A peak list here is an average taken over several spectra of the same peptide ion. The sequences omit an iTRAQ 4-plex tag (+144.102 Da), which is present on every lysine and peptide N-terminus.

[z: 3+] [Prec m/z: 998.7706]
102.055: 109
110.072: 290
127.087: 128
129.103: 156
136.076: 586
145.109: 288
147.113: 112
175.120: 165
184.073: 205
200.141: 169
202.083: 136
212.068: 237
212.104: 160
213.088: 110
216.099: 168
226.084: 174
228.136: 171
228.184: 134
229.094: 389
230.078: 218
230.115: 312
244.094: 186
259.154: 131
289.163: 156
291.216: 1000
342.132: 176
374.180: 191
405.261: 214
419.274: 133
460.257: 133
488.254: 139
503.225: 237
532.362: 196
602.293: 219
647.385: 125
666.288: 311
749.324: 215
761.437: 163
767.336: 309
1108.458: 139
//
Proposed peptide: NDEYTPEDINNMNNDM(+15.99)YNDLQK - 60%; else NDEYTPEDINNM(+15.99)NNDMYNDLQK - 35%
What each peak is under the best match:
imm E: 102.055
imm Y: 136.076
tag ion: 145.109
IN-CO internal: 200.141
ND-CO internal: 202.083
IN internal: 228.136
NN internal: 229.094
ND internal: 230.078
b1: 259.154
y1: 291.216
PED internal: 342.132
b2: 374.180
y2: 419.274
b3: 503.225
y3: 532.362
y4: 647.385
b4: 666.288
b5-H2O: 749.324
y5: 761.437
b5: 767.336
b8: 1108.458

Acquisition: Organism of origin: Plasmodium falciparum. Fragmented using HCD.